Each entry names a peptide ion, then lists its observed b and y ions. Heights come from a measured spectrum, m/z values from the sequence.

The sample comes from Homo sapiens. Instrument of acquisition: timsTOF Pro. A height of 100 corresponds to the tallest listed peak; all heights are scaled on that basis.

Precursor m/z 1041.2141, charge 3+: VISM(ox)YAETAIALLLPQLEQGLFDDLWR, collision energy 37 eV
361.198 100 y2
589.309 14 y4
639.809 82 y10^2+
696.351 55 y11^2+
704.336 35 y5
808.907 46 y13^2+
810.370 33 b7
851.405 41 y6
865.449 51 y14^2+
921.991 55 y15^2+
982.455 21 b9
1021.510 56 y8
1095.539 54 b10
1149.569 41 y9
1166.576 35 b11
1279.660 30 b12

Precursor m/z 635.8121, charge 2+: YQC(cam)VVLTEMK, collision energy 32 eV
278.153 100 y2
292.129 85 b2
407.196 62 y3
452.160 27 b3
508.244 27 y4
551.228 99 b4
621.328 40 y5
650.297 47 b5
720.396 56 y6
819.464 28 y7
979.495 94 y8
993.471 43 b8
1107.554 33 y9
1124.511 34 b9

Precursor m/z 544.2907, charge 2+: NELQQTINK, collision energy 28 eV
244.093 44 b2
261.156 73 y2
357.177 62 b3
374.240 52 y3
475.287 41 y4
485.235 100 b4
603.346 66 y5
613.294 31 b5
731.405 39 y6
844.489 81 y7
973.531 38 y8

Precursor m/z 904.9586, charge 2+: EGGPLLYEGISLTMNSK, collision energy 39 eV
341.146 61 b4
454.230 72 b5
567.314 100 b6
580.276 66 y5
693.360 67 y6
730.377 44 b7
780.392 14 y7
859.420 39 b8
893.476 92 y8
916.441 24 b9
950.498 57 y9
1029.525 32 b10
1079.540 51 y10
1242.604 45 y11
1355.688 16 y12

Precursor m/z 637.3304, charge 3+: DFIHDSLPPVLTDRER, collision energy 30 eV
263.103 68 b2
376.187 37 b3
493.275 88 y8^2+
513.246 84 b4
541.801 51 y9^2+
628.273 53 b5
641.859 68 y11^2+
676.337 47 y5
699.373 100 y12^2+
715.305 33 b6
767.902 65 y13^2+
789.421 41 y6
824.444 73 y14^2+
828.389 23 b7
868.436 37 b15^2+
925.441 28 b8
985.543 45 y8

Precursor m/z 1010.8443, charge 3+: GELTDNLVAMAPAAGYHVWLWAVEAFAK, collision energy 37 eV
300.155 63 b3
365.218 94 y3
401.203 90 b4
516.230 84 b5
630.273 39 b6
728.890 68 y12^2+
743.357 81 b7
842.425 45 b8
913.463 79 b9
958.496 73 y17^2+
994.015 100 y18^2+
1059.535 22 y19^2+
1095.054 45 y20^2+
1115.540 56 b11
1144.588 10 y21^2+
1201.130 89 y22^2+

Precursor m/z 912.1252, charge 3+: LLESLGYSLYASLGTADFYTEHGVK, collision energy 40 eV
227.175 80 b2
303.203 71 y3
356.218 47 b3
417.211 24 y7^2+
440.262 100 y4
443.250 85 b4
548.259 36 y9^2+
556.334 48 b5
569.304 70 y5
613.356 57 b6
634.301 13 y11^2+
662.812 63 y12^2+
670.352 29 y6
719.354 54 y13^2+
762.870 75 y14^2+
776.419 19 b7
798.389 37 y15^2+
833.415 47 y7
863.451 30 b8
879.920 52 y16^2+
936.462 51 y17^2+
976.535 9 b9
979.978 45 y18^2+
980.484 56 y8
1061.510 44 y19^2+
1090.021 84 y20^2+
1095.510 72 y9
1139.598 16 b10
1146.563 37 y21^2+
1166.548 13 y10
1190.079 53 y22^2+
1254.600 25 y23^2+
1267.595 32 y11
1297.667 24 b12
1324.617 28 y12
1524.733 5 y14

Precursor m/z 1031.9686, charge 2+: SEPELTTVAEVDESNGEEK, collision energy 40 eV
443.177 64 b4
556.261 100 b5
657.309 77 b6
792.337 75 y7
857.425 42 b8
1206.512 86 y11

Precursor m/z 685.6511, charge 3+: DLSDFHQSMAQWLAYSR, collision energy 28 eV
229.118 62 b2
262.151 68 y2
422.185 70 b7^2+
425.214 57 y3
496.251 42 y4
531.221 90 b9^2+
566.740 59 b10^2+
578.246 55 b5
609.336 88 y5
630.769 64 b11^2+
723.809 43 b12^2+
780.351 68 b13^2+
795.415 100 y6
843.363 72 b7
870.402 82 y14^2+
913.918 96 y15^2+
923.473 61 y7
994.510 74 y8
1061.436 52 b9
1132.473 65 b10
1260.531 61 b11

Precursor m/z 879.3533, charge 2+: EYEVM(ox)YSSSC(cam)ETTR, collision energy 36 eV
377.214 47 y3
422.156 76 b3
666.288 66 y5
668.260 100 b5
753.320 61 y6
831.323 25 b6
840.352 48 y7
927.384 69 y8
1090.447 28 y9
1092.419 60 b9
1237.482 33 y10
1336.551 45 y11

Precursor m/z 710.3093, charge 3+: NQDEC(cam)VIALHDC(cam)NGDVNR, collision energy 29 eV
243.109 46 b2
358.136 68 b3
388.230 35 y3
487.178 43 b4
503.257 57 y4
543.723 59 y9^2+
560.279 78 y5
590.774 56 b10^2+
600.265 69 y10^2+
635.783 59 y11^2+
647.209 67 b5
648.288 59 b11^2+
674.322 52 y6
692.325 69 y12^2+
741.860 51 y13^2+
746.277 27 b6
821.875 73 y14^2+
834.352 34 y7
886.396 45 y15^2+
943.910 100 y16^2+
949.379 25 y8
1086.438 30 y9
1383.643 19 y12

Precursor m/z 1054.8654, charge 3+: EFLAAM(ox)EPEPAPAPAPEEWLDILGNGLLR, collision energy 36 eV
390.202 100 b3
572.352 42 y5
629.373 30 y6
635.369 91 y11^2+
742.457 32 y7
812.938 29 y14^2+
981.028 13 y18^2+

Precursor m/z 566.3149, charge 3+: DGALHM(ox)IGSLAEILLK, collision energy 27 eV
260.197 78 y2
343.726 46 y6^2+
373.281 78 y3
377.681 51 b7^2+
400.268 44 y7^2+
406.192 10 b8^2+
449.708 45 b9^2+
486.365 100 y4
494.236 47 b5
606.290 50 b12^2+
615.408 62 y5
641.271 32 b6
670.884 49 y12^2+
686.445 70 y6
754.355 20 b7
762.945 53 y14^2+
799.529 12 y7
811.377 30 b8
886.561 17 y8
898.409 67 b9
943.582 37 y9
1011.493 20 b10